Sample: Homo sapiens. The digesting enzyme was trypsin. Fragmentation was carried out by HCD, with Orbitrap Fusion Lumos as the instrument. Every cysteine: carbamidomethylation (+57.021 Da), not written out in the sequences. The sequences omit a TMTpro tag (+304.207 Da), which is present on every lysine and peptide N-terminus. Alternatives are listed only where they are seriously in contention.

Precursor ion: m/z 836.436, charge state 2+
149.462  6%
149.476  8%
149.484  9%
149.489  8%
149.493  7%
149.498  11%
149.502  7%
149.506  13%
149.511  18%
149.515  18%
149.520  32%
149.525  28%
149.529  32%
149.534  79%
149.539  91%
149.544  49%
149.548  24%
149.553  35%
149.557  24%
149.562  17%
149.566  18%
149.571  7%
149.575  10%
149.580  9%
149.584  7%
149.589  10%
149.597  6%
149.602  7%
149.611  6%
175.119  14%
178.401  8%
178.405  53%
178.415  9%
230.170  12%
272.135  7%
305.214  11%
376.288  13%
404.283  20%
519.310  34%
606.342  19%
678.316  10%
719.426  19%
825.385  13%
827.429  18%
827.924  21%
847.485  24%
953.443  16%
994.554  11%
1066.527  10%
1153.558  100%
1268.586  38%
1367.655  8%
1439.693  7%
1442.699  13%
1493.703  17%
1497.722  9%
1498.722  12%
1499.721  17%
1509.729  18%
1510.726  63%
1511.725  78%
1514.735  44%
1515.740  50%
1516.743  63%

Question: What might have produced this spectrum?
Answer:
#1 VDSIQFSNTSNR | 99%

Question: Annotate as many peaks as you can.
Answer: y1 175.119; y2-NH3 272.135; whole tag 305.214; a1 376.288; b1 404.283; b2 519.310; b3 606.342; y6 678.316; b4 719.426; y7 825.385; parent-H2O++ 827.429; parent-NH3++ 827.924; b5 847.485; y8 953.443; b6 994.554; y9 1066.527; y10 1153.558; y11 1268.586

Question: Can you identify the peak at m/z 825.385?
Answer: m/z 825.385 is labelled y7, which refers to the last 7 residues (FSNTSNR), charge 1+.

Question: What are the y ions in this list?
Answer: y1, y6, y7, y8, y9, y10 and y11.